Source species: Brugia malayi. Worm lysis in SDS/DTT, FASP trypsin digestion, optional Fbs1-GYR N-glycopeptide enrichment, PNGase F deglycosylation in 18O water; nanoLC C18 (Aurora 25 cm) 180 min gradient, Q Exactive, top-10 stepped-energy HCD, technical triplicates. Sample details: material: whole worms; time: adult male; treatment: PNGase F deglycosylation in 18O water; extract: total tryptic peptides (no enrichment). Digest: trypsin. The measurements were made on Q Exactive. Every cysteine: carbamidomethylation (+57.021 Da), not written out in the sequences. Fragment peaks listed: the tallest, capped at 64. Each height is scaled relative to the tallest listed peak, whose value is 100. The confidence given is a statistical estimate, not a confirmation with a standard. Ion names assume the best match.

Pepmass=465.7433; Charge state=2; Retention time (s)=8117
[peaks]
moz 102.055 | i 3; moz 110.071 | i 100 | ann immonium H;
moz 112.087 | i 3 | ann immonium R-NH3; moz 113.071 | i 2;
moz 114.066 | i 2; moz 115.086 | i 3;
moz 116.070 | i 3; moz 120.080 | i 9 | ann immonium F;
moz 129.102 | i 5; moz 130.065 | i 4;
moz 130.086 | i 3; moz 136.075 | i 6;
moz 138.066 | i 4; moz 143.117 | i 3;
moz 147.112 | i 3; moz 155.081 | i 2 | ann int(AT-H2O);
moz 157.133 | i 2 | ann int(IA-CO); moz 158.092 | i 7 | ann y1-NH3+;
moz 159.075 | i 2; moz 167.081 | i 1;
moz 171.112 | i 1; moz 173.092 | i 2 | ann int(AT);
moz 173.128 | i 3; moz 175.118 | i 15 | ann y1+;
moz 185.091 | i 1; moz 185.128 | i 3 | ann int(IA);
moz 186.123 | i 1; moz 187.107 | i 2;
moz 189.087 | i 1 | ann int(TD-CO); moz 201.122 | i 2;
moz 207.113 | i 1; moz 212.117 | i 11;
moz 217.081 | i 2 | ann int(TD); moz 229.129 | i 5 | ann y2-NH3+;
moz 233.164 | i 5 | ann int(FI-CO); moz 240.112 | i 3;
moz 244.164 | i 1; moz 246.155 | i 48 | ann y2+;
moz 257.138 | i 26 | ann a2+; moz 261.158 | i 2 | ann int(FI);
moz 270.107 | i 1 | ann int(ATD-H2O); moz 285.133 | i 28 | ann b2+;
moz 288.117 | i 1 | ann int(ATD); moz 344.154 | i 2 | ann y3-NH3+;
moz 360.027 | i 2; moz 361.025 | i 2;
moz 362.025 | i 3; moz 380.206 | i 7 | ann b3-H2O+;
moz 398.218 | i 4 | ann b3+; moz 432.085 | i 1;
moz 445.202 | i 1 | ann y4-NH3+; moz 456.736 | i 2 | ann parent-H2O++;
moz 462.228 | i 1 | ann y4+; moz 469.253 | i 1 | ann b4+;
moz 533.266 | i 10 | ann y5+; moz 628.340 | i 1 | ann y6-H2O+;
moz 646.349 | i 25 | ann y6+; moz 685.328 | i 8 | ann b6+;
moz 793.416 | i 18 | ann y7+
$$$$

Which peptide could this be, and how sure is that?
HFIATDAR (prob. 99%)

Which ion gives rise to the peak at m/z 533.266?
Identity of m/z 533.266: y5+ - the last 5 residues (ATDAR), charge 1+.

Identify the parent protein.
E1 ubiquitin-activating enzyme (Bma-uba-1, A0A1I9G3P0), residues 209 to 216 (shared; other genes: 1).